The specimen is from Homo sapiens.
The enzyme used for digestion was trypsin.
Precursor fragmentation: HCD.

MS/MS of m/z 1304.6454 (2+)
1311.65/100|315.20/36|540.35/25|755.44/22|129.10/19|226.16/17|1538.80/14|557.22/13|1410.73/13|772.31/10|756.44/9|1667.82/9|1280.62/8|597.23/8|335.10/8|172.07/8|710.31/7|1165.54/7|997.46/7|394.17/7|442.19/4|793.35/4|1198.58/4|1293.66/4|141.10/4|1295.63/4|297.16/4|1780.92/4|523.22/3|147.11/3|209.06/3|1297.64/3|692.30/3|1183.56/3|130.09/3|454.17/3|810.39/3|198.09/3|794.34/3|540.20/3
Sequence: AAENGNGLTLEGAVPSEQDSQPKPAK (strong)
Elemental formula: C109H178N32O42 | Calculated monoisotopic mass: 2607.2776 Da | Bond coverage: 10 of 25 | Protein match: LIM/homeobox protein Lhx6 (LHX6, Q9UPM6) | Protein positions: 195-220 | Precursor neutral mass: 2607.276 Da | Residues whose order the peaks leave open: A1-N6, G7-T9, G12-A13, P15-D19, S20-Q21, P22-K23, P24-A25
Fragment ions: 129.10 = y(1)-H2O, 130.09 = y(1)-NH3, 147.11 = y(1), 172.07 = internal NG, 226.16 = internal PK, 315.20 = y(3), 442.19 = internal PSEQ, 540.20 = b(6)-NH3, 540.35 = y(5), 557.22 = b(6), 597.23 = b(7)-NH3, 710.31 = b(8)-NH3, 755.44 = y(7), 810.39 = b(9)-H2O, 1198.58 = b(13), 1280.62 = b(14)-NH3, 1293.66 = y(12)-H2O, 1295.63 = p-H2O^2, 1297.64 = b(14), 1311.65 = y(12), 1410.73 = y(13), 1538.80 = y(15), 1667.82 = y(16), 1780.92 = y(17)